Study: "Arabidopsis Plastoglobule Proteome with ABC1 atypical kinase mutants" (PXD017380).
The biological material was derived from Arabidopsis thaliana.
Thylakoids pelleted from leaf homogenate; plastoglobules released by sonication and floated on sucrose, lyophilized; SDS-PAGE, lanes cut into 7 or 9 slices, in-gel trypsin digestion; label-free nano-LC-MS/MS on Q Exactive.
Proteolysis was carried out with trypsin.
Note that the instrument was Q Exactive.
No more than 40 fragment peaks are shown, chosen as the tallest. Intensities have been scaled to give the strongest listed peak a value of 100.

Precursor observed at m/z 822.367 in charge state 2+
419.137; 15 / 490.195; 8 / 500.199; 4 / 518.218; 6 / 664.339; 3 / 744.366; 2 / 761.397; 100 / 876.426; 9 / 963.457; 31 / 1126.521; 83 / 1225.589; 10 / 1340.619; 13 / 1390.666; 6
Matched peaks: 664.34 (y6), 761.40 (y7 +P), 876.43 (y8 +D), 963.46 (y9 +S), 1126.52 (y10 +Y), 1225.59 (y11 +V), 1340.62 (y12 +D), 419.14 (b4), 744.37 (y7-17), 500.20 (b5-18)
Top hit: SSEDVYSDPGSTMLR (99%)
Explained intensity: 93%
Bonds covered: 7 of 14
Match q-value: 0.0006
Precursor neutral mass: 1642.719 Da
Stretches of unproven order: S1-E3, G10-R15